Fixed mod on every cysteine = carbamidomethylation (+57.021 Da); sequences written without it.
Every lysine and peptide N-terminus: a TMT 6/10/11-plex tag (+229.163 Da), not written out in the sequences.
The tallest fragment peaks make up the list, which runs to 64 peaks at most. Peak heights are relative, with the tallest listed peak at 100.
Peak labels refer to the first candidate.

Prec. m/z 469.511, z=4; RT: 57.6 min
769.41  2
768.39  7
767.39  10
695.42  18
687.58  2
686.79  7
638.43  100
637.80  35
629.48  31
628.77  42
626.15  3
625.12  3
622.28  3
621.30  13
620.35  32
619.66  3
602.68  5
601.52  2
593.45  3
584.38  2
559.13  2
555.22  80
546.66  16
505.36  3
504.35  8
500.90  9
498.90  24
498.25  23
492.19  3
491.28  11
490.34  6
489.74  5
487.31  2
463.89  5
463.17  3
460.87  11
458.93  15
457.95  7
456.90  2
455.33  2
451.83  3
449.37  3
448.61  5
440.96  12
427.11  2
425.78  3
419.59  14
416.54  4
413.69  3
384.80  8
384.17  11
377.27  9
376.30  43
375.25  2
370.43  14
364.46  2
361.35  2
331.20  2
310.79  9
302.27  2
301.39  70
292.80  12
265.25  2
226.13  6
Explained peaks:
555.22 y8^2
301.39 y3^2
376.30 y1
628.77 y9^2
637.80 b9^2
620.35 b3
498.25 y7^2
419.59 y9^3
370.43 y8^3
621.30 b3 M+1
491.28 b2
767.39 b4
310.79 b3^2
377.27 y1 M+1
504.35 y2
492.19 b2 M+1
505.36 y2 M+1
601.52 y3
Best hit: TCEFIVHSAPQK
Certainty: 99%
Modified residues: only the fixed ones; Chemical formula: C78[13C]8H137N19[15N]2O23S; Organism: Homo sapiens; Residues the ladder does not order: T1-C2, V6-A9

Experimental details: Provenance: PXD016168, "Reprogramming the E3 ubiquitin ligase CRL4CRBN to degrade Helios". Species sampled: Homo sapiens. The sample: run type: fraction series; strain: Jurkat; material: cells; health: T-cell acute lymphoblastic leukemia cell line; time: 4 hours; tmt channels: vehicle (DMSO) x3, ALV1 1 µM, ALV2 1 µM; fraction: 15. Protease for the digest: trypsin. The spectra come from Orbitrap Fusion Lumos, and fragmentation was by CID. Expect fragment mass errors of up to 0.5 m/z.